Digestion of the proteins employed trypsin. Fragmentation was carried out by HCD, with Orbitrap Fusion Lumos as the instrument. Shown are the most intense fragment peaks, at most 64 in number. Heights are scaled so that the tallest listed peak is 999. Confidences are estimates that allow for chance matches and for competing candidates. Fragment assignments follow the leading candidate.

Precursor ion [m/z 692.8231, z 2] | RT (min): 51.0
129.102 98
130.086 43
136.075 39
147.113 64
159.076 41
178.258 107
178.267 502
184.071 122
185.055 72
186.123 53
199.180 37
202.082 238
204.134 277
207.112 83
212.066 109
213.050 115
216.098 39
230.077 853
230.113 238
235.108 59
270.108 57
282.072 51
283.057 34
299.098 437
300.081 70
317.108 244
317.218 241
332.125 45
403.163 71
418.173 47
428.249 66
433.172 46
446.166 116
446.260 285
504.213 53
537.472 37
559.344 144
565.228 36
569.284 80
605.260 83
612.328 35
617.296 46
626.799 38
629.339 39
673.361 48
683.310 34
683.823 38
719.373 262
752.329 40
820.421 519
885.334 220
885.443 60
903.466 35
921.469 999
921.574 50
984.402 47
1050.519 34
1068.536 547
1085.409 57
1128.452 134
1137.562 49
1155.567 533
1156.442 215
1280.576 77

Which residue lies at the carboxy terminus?
Lysine, symbol K.

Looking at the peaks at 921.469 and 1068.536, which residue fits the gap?
The separation is 147.067, consistent with phenylalanine (F) at residue mass 147.068.

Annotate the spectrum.
147.113 y1 | 204.134 y2 | 317.218 y3 | 446.260 y4 | 559.344 y5 | 719.373 y6 | 820.421 y7 | 921.469 y8 | 1068.536 y9 | 1155.567 y10 | 230.077 b2 | 317.108 b3 | 565.228 b5 | 129.102 y1-H2O | 130.086 y1-NH3 | 186.123 y2-H2O | 428.249 y4-H2O | 903.466 y8-H2O | 1050.519 y9-H2O | 1137.562 y10-H2O | 569.284 y10-H2O^2+ | 626.799 y11-H2O^2+ | 212.066 b2-H2O | 213.050 b2-NH3 | 299.098 b3-H2O | 300.081 b3-NH3 | 446.166 b4-H2O | 202.082 a2 | 683.823 precursor-H2O^2+ | 207.112 SF-CO internal | 235.108 SF internal | 403.163 C[+57.0215]IE internal | 504.213 TC[+57.0215]IE internal

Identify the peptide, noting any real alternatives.
NDSFTTC[+57.0215]IELGK
ID confidence: 99%

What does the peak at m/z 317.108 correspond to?
The peak at m/z 317.108 belongs to b3, i.e. the first 3 residues (NDS), charge 1+.